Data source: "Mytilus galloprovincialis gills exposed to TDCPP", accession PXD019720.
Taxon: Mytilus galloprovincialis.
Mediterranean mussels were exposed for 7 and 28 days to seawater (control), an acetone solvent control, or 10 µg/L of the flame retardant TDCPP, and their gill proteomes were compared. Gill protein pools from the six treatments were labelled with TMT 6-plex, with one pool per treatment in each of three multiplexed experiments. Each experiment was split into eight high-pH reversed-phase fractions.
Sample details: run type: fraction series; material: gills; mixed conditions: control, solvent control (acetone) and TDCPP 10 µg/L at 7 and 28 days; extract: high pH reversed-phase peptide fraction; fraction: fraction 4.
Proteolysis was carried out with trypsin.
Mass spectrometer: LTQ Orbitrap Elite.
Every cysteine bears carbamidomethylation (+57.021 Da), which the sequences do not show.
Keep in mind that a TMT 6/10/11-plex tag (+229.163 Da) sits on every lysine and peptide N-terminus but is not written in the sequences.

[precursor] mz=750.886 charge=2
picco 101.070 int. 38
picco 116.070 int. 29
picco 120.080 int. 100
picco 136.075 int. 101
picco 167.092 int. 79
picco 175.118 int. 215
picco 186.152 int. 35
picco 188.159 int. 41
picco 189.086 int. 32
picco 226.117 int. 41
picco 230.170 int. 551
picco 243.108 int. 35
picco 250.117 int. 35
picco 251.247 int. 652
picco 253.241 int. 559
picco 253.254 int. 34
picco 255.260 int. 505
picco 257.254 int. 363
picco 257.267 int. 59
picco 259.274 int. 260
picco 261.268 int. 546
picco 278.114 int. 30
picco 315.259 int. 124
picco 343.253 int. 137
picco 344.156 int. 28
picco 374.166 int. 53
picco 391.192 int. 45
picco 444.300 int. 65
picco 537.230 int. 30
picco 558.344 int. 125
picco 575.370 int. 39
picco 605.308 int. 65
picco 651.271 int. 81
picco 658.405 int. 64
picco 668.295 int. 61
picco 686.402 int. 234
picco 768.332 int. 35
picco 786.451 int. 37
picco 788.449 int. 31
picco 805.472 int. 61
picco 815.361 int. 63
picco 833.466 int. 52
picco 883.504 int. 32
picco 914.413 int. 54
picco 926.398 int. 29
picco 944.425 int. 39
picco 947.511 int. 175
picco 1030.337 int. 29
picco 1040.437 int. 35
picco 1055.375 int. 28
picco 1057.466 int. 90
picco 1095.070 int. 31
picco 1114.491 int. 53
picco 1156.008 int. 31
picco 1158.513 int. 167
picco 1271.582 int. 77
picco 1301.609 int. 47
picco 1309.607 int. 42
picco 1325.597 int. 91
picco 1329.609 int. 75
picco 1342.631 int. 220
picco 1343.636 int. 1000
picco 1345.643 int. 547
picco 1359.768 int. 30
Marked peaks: 175.12 y_1+, 391.19 y_3+, 668.30 y_5+, 815.36 y_6+, 1057.47 y_8+, 1158.51 y_9+, 343.25 b_1+, 444.30 b_2+, 558.34 b_3+, 686.40 b_4+, 833.47 b_5+, 947.51 b_6+, 374.17 y_3-NH3+, 537.23 y_4-NH3+, 651.27 y_5-NH3+, 926.40 y_7-NH3+, 1040.44 y_8-NH3+, 315.26 a_1+, 658.41 a_4+, 805.47 a_5+, 344.16 internal TNQ, 101.07 immonium Q, 120.08 immonium F, 136.08 immonium Y, 230.17 whole tag
Peptide matches:
* LTNQFNYSER (secure)
Molecular formula: C63[13C]4H102N17[15N]O21; Matched intensity: 31%; Cleavages seen: 8 of 9; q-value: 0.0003; Protein: Dynein intermediate chain 1, axonemal (MGAL_10B006669, A0A8B6GJK9); Protein's organism: Mytilus galloprovincialis; Order not shown by the fragments: S8-E9